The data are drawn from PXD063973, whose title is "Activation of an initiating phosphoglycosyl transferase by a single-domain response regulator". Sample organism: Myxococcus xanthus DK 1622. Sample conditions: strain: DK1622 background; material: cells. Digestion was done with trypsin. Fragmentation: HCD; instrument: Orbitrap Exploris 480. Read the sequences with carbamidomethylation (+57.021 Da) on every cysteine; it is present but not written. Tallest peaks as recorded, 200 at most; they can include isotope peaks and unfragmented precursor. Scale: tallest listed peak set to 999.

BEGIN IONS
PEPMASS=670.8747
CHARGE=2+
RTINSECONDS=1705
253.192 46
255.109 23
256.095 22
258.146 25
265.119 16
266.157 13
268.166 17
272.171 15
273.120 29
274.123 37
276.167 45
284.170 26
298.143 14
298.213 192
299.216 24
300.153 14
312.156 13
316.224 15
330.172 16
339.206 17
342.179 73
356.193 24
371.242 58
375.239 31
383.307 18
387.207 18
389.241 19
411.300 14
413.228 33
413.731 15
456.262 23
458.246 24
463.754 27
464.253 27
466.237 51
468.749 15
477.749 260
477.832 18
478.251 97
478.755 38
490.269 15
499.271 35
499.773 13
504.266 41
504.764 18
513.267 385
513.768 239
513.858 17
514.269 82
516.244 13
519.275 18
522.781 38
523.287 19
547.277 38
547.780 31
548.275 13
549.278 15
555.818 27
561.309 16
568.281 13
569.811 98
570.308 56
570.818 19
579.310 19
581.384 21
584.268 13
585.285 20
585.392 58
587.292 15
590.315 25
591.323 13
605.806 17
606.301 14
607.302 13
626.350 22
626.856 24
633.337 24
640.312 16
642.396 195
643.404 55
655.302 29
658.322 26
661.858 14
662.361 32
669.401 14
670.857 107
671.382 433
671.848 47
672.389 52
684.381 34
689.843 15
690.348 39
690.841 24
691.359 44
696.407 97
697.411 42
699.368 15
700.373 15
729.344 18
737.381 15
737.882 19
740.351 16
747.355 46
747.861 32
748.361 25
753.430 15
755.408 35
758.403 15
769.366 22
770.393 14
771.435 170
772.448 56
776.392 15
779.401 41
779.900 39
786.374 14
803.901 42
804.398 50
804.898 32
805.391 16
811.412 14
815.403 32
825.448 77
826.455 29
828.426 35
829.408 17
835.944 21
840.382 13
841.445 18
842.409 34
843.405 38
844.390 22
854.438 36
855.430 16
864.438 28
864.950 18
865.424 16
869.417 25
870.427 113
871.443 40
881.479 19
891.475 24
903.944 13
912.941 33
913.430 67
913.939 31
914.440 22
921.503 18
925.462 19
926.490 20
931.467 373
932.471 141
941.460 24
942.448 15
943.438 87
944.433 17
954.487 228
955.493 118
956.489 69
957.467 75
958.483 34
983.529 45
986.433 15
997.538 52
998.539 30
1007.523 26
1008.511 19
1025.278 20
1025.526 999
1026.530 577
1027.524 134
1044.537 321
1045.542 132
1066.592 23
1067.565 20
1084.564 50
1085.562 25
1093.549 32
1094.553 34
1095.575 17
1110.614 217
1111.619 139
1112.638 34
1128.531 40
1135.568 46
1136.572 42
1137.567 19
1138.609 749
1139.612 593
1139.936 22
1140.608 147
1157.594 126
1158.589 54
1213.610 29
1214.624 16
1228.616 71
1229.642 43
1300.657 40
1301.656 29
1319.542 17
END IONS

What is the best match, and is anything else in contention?
TLRPLDEEAILA
Posterior probability: 0.99

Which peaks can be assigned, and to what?
- y3-H2O, 298.213
- y3-H2O+i, 299.216
- y3, 316.224
- b3, 371.242
- b7^2, 413.228
- b7^2+i, 413.731
- b8-H2O^2, 468.749
- b8^2, 477.749
- b8^2+i, 478.251
- b8^2+2i, 478.755
- b9-H2O^2, 504.266
- b9-H2O^2+i, 504.764
- b9^2, 513.267
- b9^2+i, 513.768
- b9^2+2i, 514.269
- b10^2, 569.811
- b10^2+i, 570.308
- b5, 581.384
- b11^2, 626.350
- b11^2+i, 626.856
- precursor-NH3^2, 662.361
- b6, 696.407
- b6+i, 697.411
- b7, 825.448
- b7+i, 826.455
- a8, 926.490
- b8, 954.487
- b8+i, 955.493
- b8+2i, 956.489
- a9, 997.538
- a9+i, 998.539
- b9-H2O, 1007.523
- b9-NH3, 1008.511
- b9, 1025.526
- b9+i, 1026.530
- b9+2i, 1027.524
- a10, 1110.614
- a10+i, 1111.619
- b10, 1138.609
- b10+i, 1139.612
- b10+2i, 1140.608

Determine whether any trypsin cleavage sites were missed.
Zero missed sites.

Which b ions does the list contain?
b3, b5, b6, b7, b8, b9, b10 and b11.